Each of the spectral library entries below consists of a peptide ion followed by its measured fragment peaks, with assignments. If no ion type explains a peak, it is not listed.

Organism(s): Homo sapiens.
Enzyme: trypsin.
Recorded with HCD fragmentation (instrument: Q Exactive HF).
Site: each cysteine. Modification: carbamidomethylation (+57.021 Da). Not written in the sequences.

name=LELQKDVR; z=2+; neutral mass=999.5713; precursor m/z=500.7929
#Ion m/z	I(rel)	ion
112.087	47	R-NH3 immonium
158.092	75	y1-NH3
175.119	1000	y1
215.139	276	a2
242.151	48	internal LQ
243.133	275	b2
274.187	618	y2
343.199	37	internal KDV
371.192	32	internal ELQ
379.730	98	y6^2
485.269	46	internal LQKD
517.308	116	y4
645.363	145	y5
727.393	88	b6
758.453	211	y6
Est. probability: 98%

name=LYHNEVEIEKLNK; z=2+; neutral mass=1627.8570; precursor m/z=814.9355
#Ion m/z	I(rel)	ion
110.072	1000	H immonium
129.102	770	y1-H2O
136.076	360	Y immonium
228.133	214	internal LN
244.127	179	y2-NH3
249.161	180	a2
252.108	236	internal HN
258.144	161	internal EK
261.156	590	y2
374.238	435	y3
414.213	730	b3
502.334	233	y4
528.255	242	b4
657.300	219	b5
676.857	454	y11^2
744.449	196	y6
756.369	250	b6
806.413	277	precursor-NH3^2
885.417	239	b7
1101.599	237	y9
1215.646	444	y10
Est. probability: 99%